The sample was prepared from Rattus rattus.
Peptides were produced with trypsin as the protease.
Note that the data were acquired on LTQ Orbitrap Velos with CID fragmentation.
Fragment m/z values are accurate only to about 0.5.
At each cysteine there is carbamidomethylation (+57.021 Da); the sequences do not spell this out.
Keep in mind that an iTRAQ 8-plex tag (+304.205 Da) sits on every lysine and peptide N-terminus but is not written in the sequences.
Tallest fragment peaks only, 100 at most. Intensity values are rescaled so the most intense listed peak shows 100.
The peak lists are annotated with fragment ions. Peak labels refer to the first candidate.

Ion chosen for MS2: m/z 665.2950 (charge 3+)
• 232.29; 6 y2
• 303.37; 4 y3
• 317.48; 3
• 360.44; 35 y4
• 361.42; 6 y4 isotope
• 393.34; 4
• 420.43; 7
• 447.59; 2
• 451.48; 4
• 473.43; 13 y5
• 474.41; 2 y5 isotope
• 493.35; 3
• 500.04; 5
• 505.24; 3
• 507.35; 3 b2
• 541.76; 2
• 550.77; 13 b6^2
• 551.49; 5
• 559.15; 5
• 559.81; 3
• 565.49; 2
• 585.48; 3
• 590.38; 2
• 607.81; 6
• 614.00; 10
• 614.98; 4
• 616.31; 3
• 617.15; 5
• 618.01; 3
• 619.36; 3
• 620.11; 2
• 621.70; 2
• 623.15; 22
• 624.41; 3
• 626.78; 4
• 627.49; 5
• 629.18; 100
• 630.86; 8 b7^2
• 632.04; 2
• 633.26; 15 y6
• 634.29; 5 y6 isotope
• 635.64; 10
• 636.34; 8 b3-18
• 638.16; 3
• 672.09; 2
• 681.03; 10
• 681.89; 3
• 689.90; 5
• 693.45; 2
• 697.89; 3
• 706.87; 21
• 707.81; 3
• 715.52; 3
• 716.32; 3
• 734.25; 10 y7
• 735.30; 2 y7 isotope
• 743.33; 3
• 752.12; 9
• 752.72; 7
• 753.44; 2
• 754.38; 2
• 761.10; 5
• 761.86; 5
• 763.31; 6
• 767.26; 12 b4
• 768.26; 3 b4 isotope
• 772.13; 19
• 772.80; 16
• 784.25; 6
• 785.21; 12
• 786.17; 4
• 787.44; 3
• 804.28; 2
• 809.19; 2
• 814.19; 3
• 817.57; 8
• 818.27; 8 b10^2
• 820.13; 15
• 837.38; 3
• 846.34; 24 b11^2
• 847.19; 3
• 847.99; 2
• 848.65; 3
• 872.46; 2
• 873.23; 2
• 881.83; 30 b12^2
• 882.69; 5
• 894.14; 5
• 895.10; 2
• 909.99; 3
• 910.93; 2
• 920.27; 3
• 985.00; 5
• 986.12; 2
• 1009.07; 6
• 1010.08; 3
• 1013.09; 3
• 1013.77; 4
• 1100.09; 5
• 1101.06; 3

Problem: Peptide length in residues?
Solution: The peptide is 14 residues long.

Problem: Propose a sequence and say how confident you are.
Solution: DSM(ox)IW(diox)DCTCIGAGR
Probability correct: 0.90

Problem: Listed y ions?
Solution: y2, y3, y4, y5, y6 and y7.

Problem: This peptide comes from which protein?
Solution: Fibronectin (Fn1, P04937, Rattus norvegicus), residues 118 to 131.

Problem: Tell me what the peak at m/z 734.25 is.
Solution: The signal at m/z 734.25 corresponds to y7, namely the last 7 residues (TCIGAGR), charge 1+.

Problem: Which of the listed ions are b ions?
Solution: b2, b4, b6, b7, b10, b11 and b12.